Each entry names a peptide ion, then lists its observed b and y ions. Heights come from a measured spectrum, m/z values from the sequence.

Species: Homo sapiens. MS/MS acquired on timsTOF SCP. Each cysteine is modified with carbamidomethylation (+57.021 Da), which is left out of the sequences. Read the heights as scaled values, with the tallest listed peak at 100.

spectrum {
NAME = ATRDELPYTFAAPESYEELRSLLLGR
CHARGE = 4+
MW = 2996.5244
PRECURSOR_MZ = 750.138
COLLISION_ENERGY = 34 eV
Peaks
#1 392.203|100% b7^2+
#2 524.259|59% b9^2+
#3 573.263|24% b5
#4 597.793|88% b10^2+
#5 633.312|61% b11^2+
#6 686.347|28% b6
#7 718.399|53% y12^2+
#8 831.446|81% y14^2+
#9 866.965|77% y15^2+
#10 976.018|74% y17^2+
#11 1047.510|39% b9
}

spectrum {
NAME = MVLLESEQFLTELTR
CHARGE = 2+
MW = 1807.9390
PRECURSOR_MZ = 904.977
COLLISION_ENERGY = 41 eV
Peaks
#1 231.116|84% b2
#2 276.167|55% y2
#3 344.200|55% b3
#4 389.251|53% y3
#5 457.284|46% b4
#6 518.293|69% y4
#7 586.327|62% b5
#8 619.341|41% y5
#9 732.425|58% y6
#10 802.401|58% b7
#11 879.493|8% y7
#12 930.460|42% b8
#13 1007.552|7% y8
#14 1136.595|32% y9
#15 1223.627|36% y10
#16 1465.753|100% y12
}

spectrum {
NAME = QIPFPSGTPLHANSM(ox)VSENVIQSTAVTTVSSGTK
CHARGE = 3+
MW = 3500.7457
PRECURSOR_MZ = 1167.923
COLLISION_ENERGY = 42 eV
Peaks
#1 242.150|52% b2
#2 479.246|57% y5
#3 486.271|41% b4
#4 578.314|45% y6
#5 679.362|42% y7
#6 739.907|47% y15^2+
#7 780.410|47% y8
#8 828.425|38% b8
#9 847.422|100% b16^2+
#10 879.478|37% y9
#11 904.965|56% y18^2+
#12 950.515|32% y10
#13 1062.015|44% b20^2+
#14 1630.809|32% y32^2+
}

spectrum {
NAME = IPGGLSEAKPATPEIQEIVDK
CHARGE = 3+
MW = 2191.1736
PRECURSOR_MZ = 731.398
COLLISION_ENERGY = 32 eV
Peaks
#1 268.166|5% b3
#2 325.187|7% b4
#3 361.208|3% y3
#4 438.271|8% b5
#5 511.287|13% b11^2+
#6 525.303|6% b6
#7 535.790|9% y9^2+
#8 561.811|9% b12^2+
#9 586.314|12% y10^2+
#10 610.338|7% b13^2+
#11 654.346|6% b7
#12 670.359|13% y12^2+
#13 725.383|11% b8
#14 731.393|100% y6
#15 731.401|83% b15^2+
#16 734.406|4% y13^2+
#17 769.925|8% y14^2+
#18 795.430|8% b16^2+
#19 844.477|5% y7
#20 853.478|6% b9
#21 859.952|7% b17^2+
#22 877.962|7% y16^2+
#23 916.494|6% b18^2+
#24 934.504|9% y17^2+
#25 963.015|2% y18^2+
#26 966.028|8% b19^2+
#27 991.526|12% y19^2+
#28 1040.052|6% y20^2+
#29 1070.573|7% y9
#30 1122.615|3% b12
#31 1339.710|5% y12
}

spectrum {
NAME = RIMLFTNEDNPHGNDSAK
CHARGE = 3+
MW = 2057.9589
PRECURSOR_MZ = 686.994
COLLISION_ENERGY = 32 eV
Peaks
#1 305.182|81% y3
#2 364.670|88% y7^2+
#3 401.233|88% b3
#4 413.196|75% y8^2+
#5 470.218|68% y9^2+
#6 503.263|77% b8^2+
#7 514.317|15% b4
#8 527.731|63% y10^2+
#9 534.252|41% y5
#10 560.776|92% b9^2+
#11 591.273|46% y6
#12 592.252|83% y11^2+
#13 661.385|47% b5
#14 699.798|61% y13^2+
#15 728.332|82% y7
#16 762.433|39% b6
#17 820.386|100% b14^2+
#18 825.385|48% y8
#19 876.476|29% b7
#20 877.899|54% b15^2+
#21 921.415|65% b16^2+
#22 939.428|36% y9
#23 1005.519|33% b8
#24 1054.455|52% y10
#25 1120.546|29% b9
}

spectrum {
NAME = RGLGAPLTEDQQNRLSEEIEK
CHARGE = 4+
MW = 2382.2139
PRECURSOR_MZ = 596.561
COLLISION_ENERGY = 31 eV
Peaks
#1 276.155|75% y2
#2 276.666|100% b6^2+
#3 327.214|41% b3
#4 383.732|65% b8^2+
#5 384.235|47% b4
#6 389.239|98% y3
#7 455.272|65% b5
#8 518.282|90% y4
#9 623.325|65% y10^2+
#10 647.325|14% y5
#11 665.409|93% b7
#12 687.355|73% y11^2+
#13 766.457|63% b8
#14 809.389|76% y13^2+
#15 859.913|74% y14^2+
#16 1054.540|24% b19^2+
}

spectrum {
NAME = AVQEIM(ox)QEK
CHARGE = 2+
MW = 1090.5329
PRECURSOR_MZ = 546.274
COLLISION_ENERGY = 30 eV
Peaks
#1 404.214|36% y3
#2 428.214|5% b4
#3 551.249|100% y4
#4 664.333|30% y5
#5 793.376|39% y6
#6 816.392|35% b7
#7 921.435|72% y7
#8 945.435|35% b8
}

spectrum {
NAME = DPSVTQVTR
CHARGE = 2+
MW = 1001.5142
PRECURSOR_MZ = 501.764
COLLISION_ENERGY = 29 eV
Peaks
#1 375.235|52% y3
#2 500.235|20% b5
#3 503.294|28% y4
#4 604.341|100% y5
#5 703.410|56% y6
#6 727.362|16% b7
#7 790.442|27% y7
}

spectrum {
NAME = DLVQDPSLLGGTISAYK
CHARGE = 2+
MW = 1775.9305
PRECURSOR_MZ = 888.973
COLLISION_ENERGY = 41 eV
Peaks
#1 310.176|100% y2
#2 328.187|62% b3
#3 381.213|53% y3
#4 571.272|35% b5
#5 796.420|88% y8
#6 868.441|28% b8
#7 909.504|56% y9
#8 1206.673|33% y12
#9 1321.700|50% y13
}

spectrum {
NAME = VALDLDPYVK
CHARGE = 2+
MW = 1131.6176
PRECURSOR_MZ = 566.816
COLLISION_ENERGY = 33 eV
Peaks
#1 246.181|29% y2
#2 284.197|19% b3
#3 399.224|21% b4
#4 506.297|100% y4
#5 621.324|28% y5
#6 627.335|17% b6
#7 734.408|43% y6
#8 849.435|38% y7
#9 887.451|22% b8
#10 962.519|12% y8
#11 1033.556|37% y9
}

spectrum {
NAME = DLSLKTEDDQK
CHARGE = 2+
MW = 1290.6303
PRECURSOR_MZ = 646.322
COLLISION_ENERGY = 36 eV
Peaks
#1 229.118|100% b2
#2 275.171|43% y2
#3 316.150|40% b3
#4 390.198|22% y3
#5 429.234|33% b4
#6 505.225|37% y4
#7 557.329|62% b5
#8 634.268|25% y5
#9 658.377|25% b6
#10 735.316|82% y6
#11 863.411|38% y7
#12 902.447|21% b8
#13 1017.474|21% b9
#14 1063.527|37% y9
#15 1145.532|28% b10
}

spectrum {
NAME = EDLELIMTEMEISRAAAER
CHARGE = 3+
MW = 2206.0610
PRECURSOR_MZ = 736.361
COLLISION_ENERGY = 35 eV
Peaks
#1 358.161|49% b3
#2 487.203|50% b4
#3 567.290|33% y10^2+
#4 600.288|23% b5
#5 631.812|100% y11^2+
#6 673.374|63% y6
#7 682.335|18% y12^2+
#8 747.856|93% y13^2+
#9 804.398|32% y14^2+
#10 860.940|33% y15^2+
#11 925.461|42% y16^2+
#12 982.003|45% y17^2+
}